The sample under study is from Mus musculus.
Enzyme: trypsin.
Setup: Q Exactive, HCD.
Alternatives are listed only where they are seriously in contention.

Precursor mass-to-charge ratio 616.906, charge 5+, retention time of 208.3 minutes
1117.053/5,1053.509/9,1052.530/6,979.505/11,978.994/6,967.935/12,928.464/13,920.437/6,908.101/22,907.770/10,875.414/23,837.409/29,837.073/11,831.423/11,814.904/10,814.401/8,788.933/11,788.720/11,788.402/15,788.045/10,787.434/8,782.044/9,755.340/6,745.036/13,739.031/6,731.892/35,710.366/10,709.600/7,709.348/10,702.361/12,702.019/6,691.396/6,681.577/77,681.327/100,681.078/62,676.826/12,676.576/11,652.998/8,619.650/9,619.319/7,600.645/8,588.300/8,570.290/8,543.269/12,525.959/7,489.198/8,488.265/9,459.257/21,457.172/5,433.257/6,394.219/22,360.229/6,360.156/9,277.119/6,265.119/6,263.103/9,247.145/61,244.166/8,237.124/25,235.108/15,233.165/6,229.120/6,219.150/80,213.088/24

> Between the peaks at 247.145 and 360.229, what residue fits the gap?
gap=113.084; residue=leucine or isoleucine (L/I); residue mass=113.084

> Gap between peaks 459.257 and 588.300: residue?
It works out to 129.043, which fits glutamate (E) (residue mass 129.043).

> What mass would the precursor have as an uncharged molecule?
Neutral mass: 3079.494 Da; formula: (m/z − 1.00728) × 5.

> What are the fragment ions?
219.150 a2, 247.145 b2, 837.409 y22+++ isotope, 875.414 y23+++, 908.101 y24+++ isotope, 394.219 y8++, 459.257 y5, 745.036 y20+++, 928.464 y17++, 837.073 y22+++, 831.423 y15++, 788.045 y21+++, 907.770 y24+++, 360.156 int PDF, 619.650 y17+++ isotope, 570.290 y6-H2O, 489.198 int PDFE, 652.998 y18+++, 588.300 y6, 787.434 y8, 619.319 y17+++, 978.994 y18++, 702.019 y19+++, 360.229 b3, 1052.530 y19++, 1117.053 y20++

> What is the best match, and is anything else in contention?
1) FVIPDFEEFTGHVDRIFEDAKEPTGGK | confident

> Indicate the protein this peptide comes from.
Glutaminase liver isoform, mitochondrial (Gls2, Q571F8), residues 152 to 178.

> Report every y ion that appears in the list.
y5, y6, y8, y15, y17, y18, y19, y20, y21, y22, y23 and y24.

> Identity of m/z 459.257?
The peak at m/z 459.257 comes from y5, that is, the last 5 residues (PTGGK), charge 1+.

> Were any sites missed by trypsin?
2; cleavage was missed after R15 and K21.